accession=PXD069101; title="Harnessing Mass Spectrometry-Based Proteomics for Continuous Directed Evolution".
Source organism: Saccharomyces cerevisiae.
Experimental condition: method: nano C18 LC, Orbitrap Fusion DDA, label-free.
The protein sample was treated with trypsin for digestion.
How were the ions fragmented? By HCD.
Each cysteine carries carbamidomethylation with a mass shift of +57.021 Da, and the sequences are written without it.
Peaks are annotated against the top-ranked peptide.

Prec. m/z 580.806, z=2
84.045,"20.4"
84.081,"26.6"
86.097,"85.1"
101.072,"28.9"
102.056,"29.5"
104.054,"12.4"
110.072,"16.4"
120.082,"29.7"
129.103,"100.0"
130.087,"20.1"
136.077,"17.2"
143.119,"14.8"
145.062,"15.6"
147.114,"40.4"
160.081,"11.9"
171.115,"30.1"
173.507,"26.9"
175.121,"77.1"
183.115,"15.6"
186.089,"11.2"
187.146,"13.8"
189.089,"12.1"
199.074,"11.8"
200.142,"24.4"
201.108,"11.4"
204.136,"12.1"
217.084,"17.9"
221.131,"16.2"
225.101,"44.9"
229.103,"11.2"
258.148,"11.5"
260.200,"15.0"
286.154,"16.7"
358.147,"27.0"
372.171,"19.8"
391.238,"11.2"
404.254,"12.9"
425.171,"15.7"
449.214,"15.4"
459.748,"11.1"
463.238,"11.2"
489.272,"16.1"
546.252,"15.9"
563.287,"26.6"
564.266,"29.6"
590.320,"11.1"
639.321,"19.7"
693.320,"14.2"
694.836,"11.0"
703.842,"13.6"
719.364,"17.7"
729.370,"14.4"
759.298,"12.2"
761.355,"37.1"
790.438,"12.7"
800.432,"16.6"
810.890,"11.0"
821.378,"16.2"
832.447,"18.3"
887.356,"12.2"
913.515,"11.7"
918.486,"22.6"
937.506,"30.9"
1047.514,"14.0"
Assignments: Imm-E-H2O (84.045), Imm-K-NH3 (84.081), Imm-L/I (86.097), a1 (102.056), y1-H2O (129.103), y1-NH3 (130.087), y1 (147.114), a2 (217.084), y2 (260.200), y4 (489.272)
Best hit: EDKIWNDLK
Assignment confidence: 90%
Elemental formula: C52H81N13O17
Bond coverage: 3 of 8
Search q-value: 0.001
Protein: Vacuolar protein sorting-associated protein 33 (VPS33, P20795)
Organism: Saccharomyces cerevisiae
Neutral mass: 1159.597 Da
Stretches of unproven order: E1-W5, N6-D7